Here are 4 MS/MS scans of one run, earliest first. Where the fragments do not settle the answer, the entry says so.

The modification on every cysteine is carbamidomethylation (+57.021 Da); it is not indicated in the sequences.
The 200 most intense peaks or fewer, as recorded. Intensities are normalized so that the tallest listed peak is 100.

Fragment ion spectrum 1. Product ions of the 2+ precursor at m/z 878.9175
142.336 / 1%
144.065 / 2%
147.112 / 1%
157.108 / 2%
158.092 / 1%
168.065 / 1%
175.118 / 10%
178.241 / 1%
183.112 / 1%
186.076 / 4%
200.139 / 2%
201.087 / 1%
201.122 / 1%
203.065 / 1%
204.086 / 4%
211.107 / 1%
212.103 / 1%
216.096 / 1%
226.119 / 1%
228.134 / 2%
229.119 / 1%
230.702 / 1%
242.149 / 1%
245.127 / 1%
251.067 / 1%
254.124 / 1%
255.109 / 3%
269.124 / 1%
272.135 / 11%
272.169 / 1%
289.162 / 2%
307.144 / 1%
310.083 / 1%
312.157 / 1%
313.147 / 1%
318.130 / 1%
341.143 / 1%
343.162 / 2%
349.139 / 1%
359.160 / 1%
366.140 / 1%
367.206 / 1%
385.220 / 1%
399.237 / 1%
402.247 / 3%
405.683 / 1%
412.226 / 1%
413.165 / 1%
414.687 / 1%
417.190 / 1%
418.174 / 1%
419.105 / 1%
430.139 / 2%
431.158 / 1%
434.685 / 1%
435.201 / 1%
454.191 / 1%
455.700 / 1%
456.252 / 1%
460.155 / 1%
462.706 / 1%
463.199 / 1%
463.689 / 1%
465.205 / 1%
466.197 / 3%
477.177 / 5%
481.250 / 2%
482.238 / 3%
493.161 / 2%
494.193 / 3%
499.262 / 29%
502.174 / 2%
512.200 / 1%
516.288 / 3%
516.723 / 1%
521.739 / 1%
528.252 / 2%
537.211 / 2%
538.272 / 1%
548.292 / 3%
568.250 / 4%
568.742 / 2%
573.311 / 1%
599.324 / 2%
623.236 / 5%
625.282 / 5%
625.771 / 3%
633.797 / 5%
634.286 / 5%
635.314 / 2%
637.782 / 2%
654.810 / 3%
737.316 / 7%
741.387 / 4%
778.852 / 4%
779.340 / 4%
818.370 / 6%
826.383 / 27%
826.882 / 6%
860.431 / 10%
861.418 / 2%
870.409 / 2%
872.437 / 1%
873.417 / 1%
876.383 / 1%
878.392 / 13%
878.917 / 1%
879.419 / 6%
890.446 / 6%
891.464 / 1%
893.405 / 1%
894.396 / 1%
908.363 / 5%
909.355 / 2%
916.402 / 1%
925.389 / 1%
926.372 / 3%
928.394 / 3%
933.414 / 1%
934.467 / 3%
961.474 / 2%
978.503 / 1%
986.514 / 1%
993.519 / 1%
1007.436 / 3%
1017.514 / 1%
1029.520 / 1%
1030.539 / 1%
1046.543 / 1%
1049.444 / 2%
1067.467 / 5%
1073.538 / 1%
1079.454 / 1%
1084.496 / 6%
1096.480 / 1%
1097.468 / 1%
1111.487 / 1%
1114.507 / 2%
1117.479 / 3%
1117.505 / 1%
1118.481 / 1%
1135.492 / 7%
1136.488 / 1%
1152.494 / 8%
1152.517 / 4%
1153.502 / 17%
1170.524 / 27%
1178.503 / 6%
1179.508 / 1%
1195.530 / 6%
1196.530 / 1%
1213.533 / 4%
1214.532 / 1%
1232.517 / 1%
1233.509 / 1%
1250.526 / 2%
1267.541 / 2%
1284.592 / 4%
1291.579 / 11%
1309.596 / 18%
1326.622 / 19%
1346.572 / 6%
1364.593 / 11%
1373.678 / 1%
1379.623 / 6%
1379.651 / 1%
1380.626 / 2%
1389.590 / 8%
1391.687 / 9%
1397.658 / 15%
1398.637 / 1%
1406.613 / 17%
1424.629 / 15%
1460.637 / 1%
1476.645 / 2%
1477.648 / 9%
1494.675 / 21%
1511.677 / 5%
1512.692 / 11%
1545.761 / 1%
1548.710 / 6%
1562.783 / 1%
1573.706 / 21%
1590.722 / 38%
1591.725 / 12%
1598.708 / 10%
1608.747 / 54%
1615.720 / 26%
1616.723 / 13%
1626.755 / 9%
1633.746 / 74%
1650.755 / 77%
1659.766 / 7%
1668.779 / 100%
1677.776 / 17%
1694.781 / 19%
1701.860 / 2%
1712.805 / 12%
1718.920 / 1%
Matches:
1) NLDIERPTYTNLNR with a calcium ion in place of two protons (+37.947 Da) (unlocalised): uncertain
Marked peaks: y1 175.118; y2 289.162; y3 402.247; y4 516.288; y8 978.503; b2 228.134; b4 494.193; b5 623.236; b6 779.340; b7 876.383; y1-H2O 157.108; y1-NH3 158.092; y2-NH3 272.135; y3-NH3 385.220; y4-NH3 499.262; y5-H2O 599.324; y8-NH3 961.474; b2-NH3 211.107; a2 200.139; a4 466.197; precursor-NH3²⁺ 870.409; precursor²⁺ 878.917

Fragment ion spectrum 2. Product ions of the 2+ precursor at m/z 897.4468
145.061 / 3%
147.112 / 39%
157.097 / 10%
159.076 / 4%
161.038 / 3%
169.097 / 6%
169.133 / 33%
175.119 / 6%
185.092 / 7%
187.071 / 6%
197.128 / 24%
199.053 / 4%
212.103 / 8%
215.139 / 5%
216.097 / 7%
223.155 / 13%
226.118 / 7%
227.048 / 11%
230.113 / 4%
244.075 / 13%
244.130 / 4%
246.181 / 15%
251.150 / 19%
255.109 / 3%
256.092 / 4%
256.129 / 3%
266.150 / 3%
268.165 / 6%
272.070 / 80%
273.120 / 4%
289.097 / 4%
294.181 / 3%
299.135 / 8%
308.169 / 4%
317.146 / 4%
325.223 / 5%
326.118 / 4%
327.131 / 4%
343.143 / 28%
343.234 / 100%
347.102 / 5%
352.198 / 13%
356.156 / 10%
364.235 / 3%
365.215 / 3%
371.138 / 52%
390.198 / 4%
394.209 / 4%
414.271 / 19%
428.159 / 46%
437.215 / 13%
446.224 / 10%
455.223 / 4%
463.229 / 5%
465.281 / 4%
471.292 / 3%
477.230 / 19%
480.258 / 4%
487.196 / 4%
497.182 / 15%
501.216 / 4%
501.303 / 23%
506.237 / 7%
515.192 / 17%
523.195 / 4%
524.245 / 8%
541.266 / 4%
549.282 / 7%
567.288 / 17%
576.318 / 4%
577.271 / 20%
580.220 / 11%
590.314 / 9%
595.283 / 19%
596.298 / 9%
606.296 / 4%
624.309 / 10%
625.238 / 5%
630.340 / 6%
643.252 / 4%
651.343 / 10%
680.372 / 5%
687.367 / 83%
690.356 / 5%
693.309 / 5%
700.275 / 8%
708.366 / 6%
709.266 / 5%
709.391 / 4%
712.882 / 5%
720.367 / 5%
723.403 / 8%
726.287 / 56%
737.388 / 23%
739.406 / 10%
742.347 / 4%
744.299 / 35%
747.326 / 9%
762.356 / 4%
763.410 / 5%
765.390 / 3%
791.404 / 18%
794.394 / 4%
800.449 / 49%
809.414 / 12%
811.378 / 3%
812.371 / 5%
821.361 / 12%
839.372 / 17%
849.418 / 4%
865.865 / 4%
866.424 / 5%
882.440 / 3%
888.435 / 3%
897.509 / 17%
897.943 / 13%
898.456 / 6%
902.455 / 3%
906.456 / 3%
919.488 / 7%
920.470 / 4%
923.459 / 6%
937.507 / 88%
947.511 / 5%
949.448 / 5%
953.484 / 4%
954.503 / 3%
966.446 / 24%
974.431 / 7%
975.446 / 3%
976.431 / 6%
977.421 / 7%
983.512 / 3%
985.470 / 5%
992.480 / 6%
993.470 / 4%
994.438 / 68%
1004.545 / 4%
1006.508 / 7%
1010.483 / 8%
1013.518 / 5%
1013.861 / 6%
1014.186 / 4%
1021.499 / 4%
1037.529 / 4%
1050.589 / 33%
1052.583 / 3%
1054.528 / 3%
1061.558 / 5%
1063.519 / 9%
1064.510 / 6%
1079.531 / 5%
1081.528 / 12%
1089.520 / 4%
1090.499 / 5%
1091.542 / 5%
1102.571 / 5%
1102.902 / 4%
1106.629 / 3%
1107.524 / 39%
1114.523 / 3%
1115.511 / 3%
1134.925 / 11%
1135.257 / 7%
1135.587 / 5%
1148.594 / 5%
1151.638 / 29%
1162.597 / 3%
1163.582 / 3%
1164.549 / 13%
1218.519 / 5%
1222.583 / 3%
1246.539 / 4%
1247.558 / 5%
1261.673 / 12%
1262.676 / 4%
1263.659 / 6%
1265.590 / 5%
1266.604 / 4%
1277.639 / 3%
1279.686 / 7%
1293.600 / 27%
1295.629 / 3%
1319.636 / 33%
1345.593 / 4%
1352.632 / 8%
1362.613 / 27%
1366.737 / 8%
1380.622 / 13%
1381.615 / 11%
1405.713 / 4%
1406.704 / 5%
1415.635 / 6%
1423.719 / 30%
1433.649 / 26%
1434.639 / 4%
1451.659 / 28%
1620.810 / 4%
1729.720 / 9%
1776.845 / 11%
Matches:
1) CQ(-17.03)VGSQTLHIGESAPVK: favoured
Marked peaks: y1 147.112; y2 246.181; y3 343.234; y4 414.271; y5 501.303; y6 630.340; y7 687.367; y8 800.449; y9 937.507; y10 1050.589; y11 1151.638; y11²⁺ 576.318; y12 1279.686; y13 1366.737; b2 272.070; b3 371.138; b4 428.159; b5 515.192; b6 643.252; b7 744.299; b9 994.438; b10 1107.524; b11 1164.549; b12 1293.600; b13 1380.622; b14 1451.659; y3-H2O 325.223; y9-H2O 919.488; y12-H2O 1261.673; b5-H2O 497.182; b6-H2O 625.238; b7-H2O 726.287; b8-H2O 839.372; b9-H2O 976.431; b9-NH3 977.421; b10-H2O 1089.520; b10-NH3 1090.499; b13-H2O 1362.613; b14-H2O 1433.649; a2 244.075; a3 343.143; a5 487.196; a9 966.446; a10 1079.531; a12 1265.590; a13 1352.632; precursor-H2O²⁺ 888.435; internal-GS 145.061; internal-VG 157.097; internal-SA 159.076; internal-AP 169.097; internal-PV-CO 169.133; internal-GE 187.071; internal-PV 197.128; internal-QT-H2O 212.103; internal-TL 215.139; internal-SQ 216.097; internal-LH-CO 223.155; internal-VGS-H2O 226.118; internal-QT 230.113; internal-VGS 244.130; internal-LH 251.150; internal-GSQ-H2O 255.109; internal-SAP 256.129; internal-APV 268.165; internal-GSQ 273.120; internal-SQT-H2O 299.135; internal-SQT 317.146; internal-TLH 352.198; internal-LHI 364.235; internal-HIGE 437.215; internal-TLHI 465.281; internal-QTLH 480.258; y12-H2O iso1 1262.676; a12 iso1 1266.604; b13 iso1 1381.615

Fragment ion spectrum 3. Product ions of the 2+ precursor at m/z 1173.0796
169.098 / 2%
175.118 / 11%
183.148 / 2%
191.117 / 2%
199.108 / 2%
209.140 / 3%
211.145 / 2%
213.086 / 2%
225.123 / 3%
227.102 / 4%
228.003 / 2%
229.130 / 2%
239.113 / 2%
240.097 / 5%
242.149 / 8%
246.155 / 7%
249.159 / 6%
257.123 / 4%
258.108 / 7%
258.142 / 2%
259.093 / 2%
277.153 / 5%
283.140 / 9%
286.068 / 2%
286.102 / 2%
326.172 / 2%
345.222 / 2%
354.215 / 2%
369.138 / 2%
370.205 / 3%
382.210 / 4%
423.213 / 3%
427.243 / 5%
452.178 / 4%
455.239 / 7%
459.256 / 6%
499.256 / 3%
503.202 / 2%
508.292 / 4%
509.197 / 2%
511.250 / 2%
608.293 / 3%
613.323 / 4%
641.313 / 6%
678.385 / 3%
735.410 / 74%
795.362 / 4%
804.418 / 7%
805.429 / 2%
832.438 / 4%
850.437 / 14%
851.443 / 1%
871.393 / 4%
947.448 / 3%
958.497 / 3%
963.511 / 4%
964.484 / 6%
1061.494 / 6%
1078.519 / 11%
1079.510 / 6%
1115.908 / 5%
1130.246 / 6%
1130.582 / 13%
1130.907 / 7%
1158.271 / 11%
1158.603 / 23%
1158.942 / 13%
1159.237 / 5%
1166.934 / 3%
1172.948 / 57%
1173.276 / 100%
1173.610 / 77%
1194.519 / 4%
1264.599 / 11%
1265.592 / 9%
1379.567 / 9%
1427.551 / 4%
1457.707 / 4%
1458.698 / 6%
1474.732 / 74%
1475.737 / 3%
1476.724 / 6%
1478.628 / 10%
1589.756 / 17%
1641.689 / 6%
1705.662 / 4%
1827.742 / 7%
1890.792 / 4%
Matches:
1) IQQETGVDPLWNNN(+0.98)GGIYVAR: secure
Marked peaks: y1 175.118; y2 246.155; y3 345.222; y4 508.292; y6 678.385; y7 735.410; y8 850.437; y9 964.484; y10 1078.519; y11 1264.599; y13 1474.732; y14 1589.756; b2 242.149; b3 370.205; b4 499.256; b8 871.393; y2-NH3 229.130; y9-NH3 947.448; y10-NH3 1061.494; y13-NH3 1457.707; b2-NH3 225.123; internal-PL-CO 183.148; internal-PL 211.145; internal-DP 213.086; internal-QE-H2O 240.097; internal-IY-CO 249.159; internal-QQ 257.123; internal-QE 258.108; internal-TGV 258.142; internal-IY 277.153; internal-DPL 326.172; y8 iso1 851.443; y11 iso1 1265.592; y13 iso1 1475.737

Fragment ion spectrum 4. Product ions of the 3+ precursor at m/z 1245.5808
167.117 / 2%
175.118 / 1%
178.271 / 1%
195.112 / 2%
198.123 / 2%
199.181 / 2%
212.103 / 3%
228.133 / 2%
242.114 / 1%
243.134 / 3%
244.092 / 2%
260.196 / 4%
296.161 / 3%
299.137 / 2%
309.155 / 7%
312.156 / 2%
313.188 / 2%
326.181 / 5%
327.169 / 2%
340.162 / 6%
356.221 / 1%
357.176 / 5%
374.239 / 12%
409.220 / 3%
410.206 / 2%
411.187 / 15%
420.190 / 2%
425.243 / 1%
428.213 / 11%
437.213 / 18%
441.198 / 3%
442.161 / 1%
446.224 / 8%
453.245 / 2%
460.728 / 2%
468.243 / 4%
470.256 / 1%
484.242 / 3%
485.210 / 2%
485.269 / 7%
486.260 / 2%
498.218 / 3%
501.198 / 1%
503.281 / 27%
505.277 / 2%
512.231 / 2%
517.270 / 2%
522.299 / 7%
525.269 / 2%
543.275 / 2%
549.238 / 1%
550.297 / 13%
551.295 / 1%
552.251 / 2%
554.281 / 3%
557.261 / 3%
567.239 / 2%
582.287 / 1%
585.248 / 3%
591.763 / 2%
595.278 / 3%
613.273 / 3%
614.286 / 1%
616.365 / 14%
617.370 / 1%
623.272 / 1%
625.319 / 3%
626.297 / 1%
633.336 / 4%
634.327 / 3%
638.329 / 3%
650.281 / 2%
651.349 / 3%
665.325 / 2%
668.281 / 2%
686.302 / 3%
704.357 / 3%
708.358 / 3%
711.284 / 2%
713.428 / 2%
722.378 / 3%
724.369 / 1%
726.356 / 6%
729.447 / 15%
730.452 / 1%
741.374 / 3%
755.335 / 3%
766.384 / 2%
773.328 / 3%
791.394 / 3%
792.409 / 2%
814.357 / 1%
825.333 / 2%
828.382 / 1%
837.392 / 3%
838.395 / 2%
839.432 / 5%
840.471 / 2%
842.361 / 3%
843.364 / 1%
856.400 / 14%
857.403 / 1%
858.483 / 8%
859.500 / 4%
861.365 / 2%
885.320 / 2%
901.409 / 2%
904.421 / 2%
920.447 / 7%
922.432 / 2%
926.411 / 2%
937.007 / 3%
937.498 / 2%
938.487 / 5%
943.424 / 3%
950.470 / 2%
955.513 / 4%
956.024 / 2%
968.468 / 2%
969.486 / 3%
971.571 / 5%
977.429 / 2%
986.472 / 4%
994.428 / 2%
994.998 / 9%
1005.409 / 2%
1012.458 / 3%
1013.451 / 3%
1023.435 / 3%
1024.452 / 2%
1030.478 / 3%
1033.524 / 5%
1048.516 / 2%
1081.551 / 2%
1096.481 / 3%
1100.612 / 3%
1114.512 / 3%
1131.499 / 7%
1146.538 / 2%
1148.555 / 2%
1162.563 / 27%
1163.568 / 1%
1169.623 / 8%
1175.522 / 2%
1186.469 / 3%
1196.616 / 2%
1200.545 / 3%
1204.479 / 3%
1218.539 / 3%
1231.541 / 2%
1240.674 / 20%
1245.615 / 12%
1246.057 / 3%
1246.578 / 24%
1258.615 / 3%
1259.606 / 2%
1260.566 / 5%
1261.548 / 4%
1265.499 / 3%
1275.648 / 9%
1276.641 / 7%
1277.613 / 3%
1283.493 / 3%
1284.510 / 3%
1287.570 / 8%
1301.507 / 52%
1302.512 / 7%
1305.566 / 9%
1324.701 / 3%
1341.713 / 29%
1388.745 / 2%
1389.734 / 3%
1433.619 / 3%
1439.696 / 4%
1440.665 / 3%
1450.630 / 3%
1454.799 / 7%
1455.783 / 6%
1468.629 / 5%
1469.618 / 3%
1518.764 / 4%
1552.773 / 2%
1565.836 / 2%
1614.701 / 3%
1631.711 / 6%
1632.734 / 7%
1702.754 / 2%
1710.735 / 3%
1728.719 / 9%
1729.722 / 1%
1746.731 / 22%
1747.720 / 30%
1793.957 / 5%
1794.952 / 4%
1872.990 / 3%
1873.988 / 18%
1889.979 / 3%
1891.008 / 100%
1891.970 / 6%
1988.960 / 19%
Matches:
1) KSETPPTDSSTSSYYDPPNQLTAS(+79.97)ELELIENLK: secure
Marked peaks: y2 260.196; y3 374.239; y4 503.281; y5 616.365; y6 729.447; y7 858.483; y8 971.571; y9 1100.612; y12 1439.696; y13 1552.773; y17 1988.960; y17²⁺ 994.998; b4 446.224; b5 543.275; b7 741.374; b8 856.400; b9 943.424; b10 1030.478; b11 1131.499; b12 1218.539; b13 1305.566; b14 1468.629; b15 1631.711; b16 1746.731; y4-H2O 485.269; y4-NH3 486.260; y4-H2O²⁺ 243.134; y6-H2O²⁺ 356.221; y7-H2O 840.471; y10-H3PO4 1169.623; y11-H3PO4 1240.674; y12-H3PO4 1341.713; y13-H3PO4 1454.799; y16-H3PO4 1793.957; y17-H3PO4 1891.008; y17-NH3²⁺ 986.472; b2-H2O 198.123; b3-H2O 327.169; b4-H2O 428.213; b5-H2O 525.269; b6-NH3²⁺ 312.156; b8-NH3²⁺ 420.190; b9-NH3 926.411; b10-H2O 1012.458; b10-NH3 1013.451; b11-H2O²⁺ 557.261; b12-H2O 1200.545; b13-H2O 1287.570; b14-H2O 1450.630; b15-NH3 1614.701; b16-H2O 1728.719; internal-PP-CO 167.117; internal-PP 195.112; internal-PN 212.103; internal-NL 228.133; internal-EN 244.092; internal-TPP 296.161; internal-PPN 309.155; internal-PNQ 340.162; internal-IEN 357.176; internal-PPTD 411.187; internal-PPNQ 437.213; internal-YYD 442.161; internal-PNQL 453.245; internal-LIEN 470.256; internal-PPTDS 498.218; internal-SSYY 501.198; internal-PPNQL 550.297; internal-PPTDSS 585.248; internal-PPNQL iso1 551.295; y5 iso1 617.370; y6 iso1 730.452; b8 iso1 857.403; b16-H2O iso1 1729.722; b16 iso1 1747.720; y16-H3PO4 iso1 1794.952

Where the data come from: Conditions of this sample: organism: Cuerna striata; material: spermatostyles (pooled from several males); extract: SDS-PAGE gel slice, in-gel tryptic digest; fraction: gel slice 2. For digestion, trypsin was used. Instrument = Orbitrap Fusion Lumos.